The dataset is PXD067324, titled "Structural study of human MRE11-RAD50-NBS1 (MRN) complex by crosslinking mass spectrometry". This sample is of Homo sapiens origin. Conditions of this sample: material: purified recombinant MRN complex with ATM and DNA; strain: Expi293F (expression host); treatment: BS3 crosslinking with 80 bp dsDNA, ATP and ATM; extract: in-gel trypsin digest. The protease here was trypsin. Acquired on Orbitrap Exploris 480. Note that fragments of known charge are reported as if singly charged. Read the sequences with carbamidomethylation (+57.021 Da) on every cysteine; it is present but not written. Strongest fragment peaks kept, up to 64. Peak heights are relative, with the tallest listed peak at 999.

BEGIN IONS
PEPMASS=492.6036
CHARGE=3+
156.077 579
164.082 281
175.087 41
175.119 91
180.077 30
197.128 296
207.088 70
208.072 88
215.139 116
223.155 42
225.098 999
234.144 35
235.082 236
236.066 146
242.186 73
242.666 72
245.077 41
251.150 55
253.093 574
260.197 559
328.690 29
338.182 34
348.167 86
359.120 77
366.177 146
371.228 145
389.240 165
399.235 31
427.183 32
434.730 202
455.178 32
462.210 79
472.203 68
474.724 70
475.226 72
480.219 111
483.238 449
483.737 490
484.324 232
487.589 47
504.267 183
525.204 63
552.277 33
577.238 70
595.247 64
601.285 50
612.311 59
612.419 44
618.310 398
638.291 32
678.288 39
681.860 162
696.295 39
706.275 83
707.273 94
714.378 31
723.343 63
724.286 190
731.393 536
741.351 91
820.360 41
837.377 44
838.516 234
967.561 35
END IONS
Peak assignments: [(175.12, "y1"), (484.32, "y4"), (242.67, "y4++"), (612.42, "y5"), (838.52, "y7"), (967.56, "y8"), (681.86, "y12++"), (638.29, "b6")]
Top hit: LGNSHQ[+0.9840]PEKPLVR
Estimated probability: 55%
Alternative assignments: LGN[+0.9840]SHQPEKPLVR, probability 25%
The peaks do not settle the modification site.